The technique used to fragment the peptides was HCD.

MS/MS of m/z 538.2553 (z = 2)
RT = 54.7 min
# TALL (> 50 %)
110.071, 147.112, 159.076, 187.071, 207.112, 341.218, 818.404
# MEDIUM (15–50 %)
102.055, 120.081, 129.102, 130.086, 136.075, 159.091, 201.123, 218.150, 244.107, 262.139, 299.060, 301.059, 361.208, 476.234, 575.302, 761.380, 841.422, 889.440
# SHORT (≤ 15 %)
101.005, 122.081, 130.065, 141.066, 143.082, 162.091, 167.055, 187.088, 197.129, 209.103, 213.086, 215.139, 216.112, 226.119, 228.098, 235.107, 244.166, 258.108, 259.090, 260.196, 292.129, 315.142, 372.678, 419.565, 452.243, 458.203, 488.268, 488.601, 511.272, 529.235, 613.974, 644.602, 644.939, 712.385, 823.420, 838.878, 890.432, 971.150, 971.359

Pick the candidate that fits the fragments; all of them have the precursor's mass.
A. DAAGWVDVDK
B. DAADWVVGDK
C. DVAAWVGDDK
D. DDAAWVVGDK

Candidate A, DAAGWVDVDK.

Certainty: 99%
Peak assignments: y1-H2O (129.10) | y1-NH3 (130.09) | int. AA (143.08) | y1 (147.11) | a2 (159.08) | imm(W) (159.09) | b2 (187.07) | int. GW-CO (216.11) | int. GW (244.11) | b3 (258.11) | y2 (262.14) | int. AGW (315.14) | y3 (361.21) | y6-NH3^2 (372.68) | int. GWVD (458.20) | y4 (476.23) | y5 (575.30) | y6 (761.38) | y7 (818.40) | y8 (889.44)